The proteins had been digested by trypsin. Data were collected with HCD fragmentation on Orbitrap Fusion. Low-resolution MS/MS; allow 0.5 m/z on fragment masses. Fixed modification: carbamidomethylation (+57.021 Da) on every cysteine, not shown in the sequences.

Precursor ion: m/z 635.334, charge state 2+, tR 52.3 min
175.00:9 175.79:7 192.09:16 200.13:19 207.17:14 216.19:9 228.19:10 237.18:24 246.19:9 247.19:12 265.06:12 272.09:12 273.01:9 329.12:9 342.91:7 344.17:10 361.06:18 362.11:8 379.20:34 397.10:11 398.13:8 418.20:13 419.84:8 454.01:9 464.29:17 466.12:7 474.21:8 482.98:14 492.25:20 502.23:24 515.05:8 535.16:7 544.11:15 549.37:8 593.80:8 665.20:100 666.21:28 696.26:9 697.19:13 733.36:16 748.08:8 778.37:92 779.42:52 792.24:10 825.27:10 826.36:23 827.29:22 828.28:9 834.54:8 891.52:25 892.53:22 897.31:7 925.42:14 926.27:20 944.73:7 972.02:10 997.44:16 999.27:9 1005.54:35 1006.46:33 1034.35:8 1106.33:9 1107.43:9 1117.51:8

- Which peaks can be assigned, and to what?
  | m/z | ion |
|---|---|
| 175.00 | y_1 |
| 228.19 | y_2-H2O |
| 237.18 | a_2 |
| 246.19 | y_2 |
| 247.19 | b_2-H2O |
| 265.06 | b_2 |
| 361.06 | b_3-H2O |
| 379.20 | b_3 |
| 464.29 | a_4 |
| 474.21 | b_4-H2O |
| 492.25 | b_4 |
| 502.23 | y_4 |
| 665.20 | y_5 |
| 666.21 | y_5 iso1 |
| 778.37 | y_6 |
| 779.42 | y_6 iso1 |
| 891.52 | y_7 |
| 1005.54 | y_8 |

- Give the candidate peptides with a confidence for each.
  YTNLLYQQAR, probability 99%

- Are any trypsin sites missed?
  None.